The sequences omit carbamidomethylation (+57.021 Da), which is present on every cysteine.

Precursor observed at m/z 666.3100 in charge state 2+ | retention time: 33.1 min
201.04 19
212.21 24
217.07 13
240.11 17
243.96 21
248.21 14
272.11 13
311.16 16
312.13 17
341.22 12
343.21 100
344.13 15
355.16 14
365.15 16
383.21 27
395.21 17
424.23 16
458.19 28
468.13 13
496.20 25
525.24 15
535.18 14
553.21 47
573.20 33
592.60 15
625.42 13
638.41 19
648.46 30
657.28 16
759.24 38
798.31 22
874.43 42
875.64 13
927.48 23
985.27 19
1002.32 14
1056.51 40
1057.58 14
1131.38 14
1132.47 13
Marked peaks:
343.21	y3 +PVK
573.20	y5 +DD
874.43	y7 +DW
1002.32	y8 +Q
1131.38	y9 +E
201.04	b2 +IS
312.13	b3-H2O
458.19	b4 or y4
759.24	y6 or b6
657.28	prec-H2O 2+
Peptide matches: {"ISEQDWDDPVK": "99%"}
Molecular formula: C58H86N14O22
Theoretical neutral mass: 1330.6041 Da
Taxon: Bacillus subtilis
Observed mass: 1330.605 Da

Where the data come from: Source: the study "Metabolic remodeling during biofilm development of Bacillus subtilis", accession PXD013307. The sample material stems from Bacillus subtilis subsp. subtilis NCIB 3610 = ATCC 6051 = DSM 10. Recorded for this sample: strain: NCIB 3610; material: pellicle biofilm cells; time: 28 h. The protein sample was treated with trypsin for digestion. Dissociation method: HCD. Fragment tolerance: 0.5 m/z.